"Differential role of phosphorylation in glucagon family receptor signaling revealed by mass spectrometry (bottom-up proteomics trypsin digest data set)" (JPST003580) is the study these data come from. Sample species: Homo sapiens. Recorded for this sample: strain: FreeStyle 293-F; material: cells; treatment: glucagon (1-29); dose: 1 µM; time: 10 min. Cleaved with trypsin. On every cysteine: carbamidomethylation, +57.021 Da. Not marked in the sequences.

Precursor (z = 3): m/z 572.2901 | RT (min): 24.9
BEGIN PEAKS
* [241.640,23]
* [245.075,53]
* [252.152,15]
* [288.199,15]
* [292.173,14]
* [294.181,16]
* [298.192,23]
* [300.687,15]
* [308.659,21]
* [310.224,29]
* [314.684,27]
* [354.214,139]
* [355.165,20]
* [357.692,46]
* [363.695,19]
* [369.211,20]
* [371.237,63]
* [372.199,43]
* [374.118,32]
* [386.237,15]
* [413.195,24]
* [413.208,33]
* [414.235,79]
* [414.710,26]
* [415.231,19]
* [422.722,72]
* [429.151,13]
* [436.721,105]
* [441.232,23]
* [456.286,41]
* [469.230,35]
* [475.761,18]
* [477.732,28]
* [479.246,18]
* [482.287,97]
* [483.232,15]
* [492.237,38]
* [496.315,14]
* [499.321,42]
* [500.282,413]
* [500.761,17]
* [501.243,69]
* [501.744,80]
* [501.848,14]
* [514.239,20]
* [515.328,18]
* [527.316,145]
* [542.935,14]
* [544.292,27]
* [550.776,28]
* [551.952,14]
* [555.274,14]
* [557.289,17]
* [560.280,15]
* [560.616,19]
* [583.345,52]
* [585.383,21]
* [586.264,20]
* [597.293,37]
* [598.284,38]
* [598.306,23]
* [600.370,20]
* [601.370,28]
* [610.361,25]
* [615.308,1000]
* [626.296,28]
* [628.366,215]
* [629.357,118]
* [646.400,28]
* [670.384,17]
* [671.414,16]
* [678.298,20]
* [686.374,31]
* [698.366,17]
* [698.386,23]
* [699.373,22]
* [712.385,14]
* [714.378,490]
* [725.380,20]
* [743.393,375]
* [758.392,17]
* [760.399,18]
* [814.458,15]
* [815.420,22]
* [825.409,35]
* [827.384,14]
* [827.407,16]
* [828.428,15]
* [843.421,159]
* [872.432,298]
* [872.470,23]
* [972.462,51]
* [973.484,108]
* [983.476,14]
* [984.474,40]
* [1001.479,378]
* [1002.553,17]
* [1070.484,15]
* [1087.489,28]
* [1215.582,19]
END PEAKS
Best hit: not identified